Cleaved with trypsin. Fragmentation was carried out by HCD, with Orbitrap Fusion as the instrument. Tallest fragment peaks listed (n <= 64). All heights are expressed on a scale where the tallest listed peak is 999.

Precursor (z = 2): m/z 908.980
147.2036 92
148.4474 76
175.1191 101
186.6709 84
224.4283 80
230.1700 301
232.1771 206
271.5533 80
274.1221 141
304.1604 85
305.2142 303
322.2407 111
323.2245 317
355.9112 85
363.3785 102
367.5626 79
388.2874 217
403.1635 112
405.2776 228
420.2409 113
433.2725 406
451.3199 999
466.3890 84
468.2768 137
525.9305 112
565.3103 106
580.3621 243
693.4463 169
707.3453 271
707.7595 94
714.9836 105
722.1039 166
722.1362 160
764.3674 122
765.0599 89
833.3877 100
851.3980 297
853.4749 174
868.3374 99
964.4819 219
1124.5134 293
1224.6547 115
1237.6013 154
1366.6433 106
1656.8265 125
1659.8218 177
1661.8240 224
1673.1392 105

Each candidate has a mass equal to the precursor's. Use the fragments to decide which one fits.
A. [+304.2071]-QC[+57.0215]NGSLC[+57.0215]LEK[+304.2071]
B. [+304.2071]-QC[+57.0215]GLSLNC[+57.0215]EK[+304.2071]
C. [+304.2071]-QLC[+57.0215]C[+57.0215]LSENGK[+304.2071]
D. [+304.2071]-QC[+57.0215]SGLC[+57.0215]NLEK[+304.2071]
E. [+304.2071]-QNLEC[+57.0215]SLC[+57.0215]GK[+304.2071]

A, sequence [+304.2071]-QC[+57.0215]NGSLC[+57.0215]LEK[+304.2071]. Match counts for b and y ions: 13 for A, 6 for B, 3 for C, 8 for D and 3 for E.

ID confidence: confident, 99%
Annotation:
ion	m/z
internal LC[+57.0215]	274.1221
tag ion	305.2142
internal C[+57.0215]LE	403.1635
a1	405.2776
b1	433.2725
y1	451.3199
a2	565.3103
y2	580.3621
y3	693.4463
b3	707.3453
b4	764.3674
b5-H2O	833.3877
b5	851.3980
y4	853.4749
b6	964.4819
b7	1124.5134
y8	1224.6547
b8	1237.6013
b9	1366.6433